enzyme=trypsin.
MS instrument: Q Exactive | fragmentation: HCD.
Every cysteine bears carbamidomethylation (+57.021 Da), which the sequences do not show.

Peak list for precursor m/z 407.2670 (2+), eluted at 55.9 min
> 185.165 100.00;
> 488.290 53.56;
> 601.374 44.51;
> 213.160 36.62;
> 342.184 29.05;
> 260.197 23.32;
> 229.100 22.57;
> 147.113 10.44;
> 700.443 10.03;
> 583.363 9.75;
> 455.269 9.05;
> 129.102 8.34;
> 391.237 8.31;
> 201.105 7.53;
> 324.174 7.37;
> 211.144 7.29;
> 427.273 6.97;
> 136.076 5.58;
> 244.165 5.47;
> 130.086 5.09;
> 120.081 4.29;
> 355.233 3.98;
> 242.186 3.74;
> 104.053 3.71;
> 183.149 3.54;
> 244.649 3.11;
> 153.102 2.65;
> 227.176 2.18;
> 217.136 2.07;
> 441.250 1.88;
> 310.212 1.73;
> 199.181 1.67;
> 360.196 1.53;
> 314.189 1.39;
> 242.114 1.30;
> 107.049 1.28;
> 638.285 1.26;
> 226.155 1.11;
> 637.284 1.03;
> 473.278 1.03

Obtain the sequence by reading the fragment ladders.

A neutral mass of 812.519 Da follows from the precursor at m/z 407.2670 with charge 2+.

y ions read from the C-terminal end; the starting point is water plus a proton (19.018):
y1 147.113: +128.095 = K
y2 260.197: +113.084 = L/I
y3 391.237: +131.040 = M
y4 488.290: +97.053 = P
y5 601.374: +113.084 = L/I
y6 700.443: +99.069 = V
From the last y ion to the intact peptide (MH+): 113.08 = L/I

LVLPMIK matches; calculated mass 812.519 Da. Note that the steps do not separate L from I.

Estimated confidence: firm
Assignments: 147.113 is y1 +K | 260.197 is y2 +I | 391.237 is y3 +M | 488.290 is y4 +P | 244.649 is y4++ | 601.374 is y5 +L | 700.443 is y6 +V | 213.160 is b2 +LV | 129.102 is y1-H2O | 130.086 is y1-NH3 | 242.186 is y2-H2O | 185.165 is a2 | 183.149 is int LP-CO | 201.105 is int PM-CO | 211.144 is int LP | 229.100 is int PM | 310.212 is int VLP | 342.184 is int LPM | 441.250 is int VLPM | 455.269 is int LPMI | 104.053 is imm. M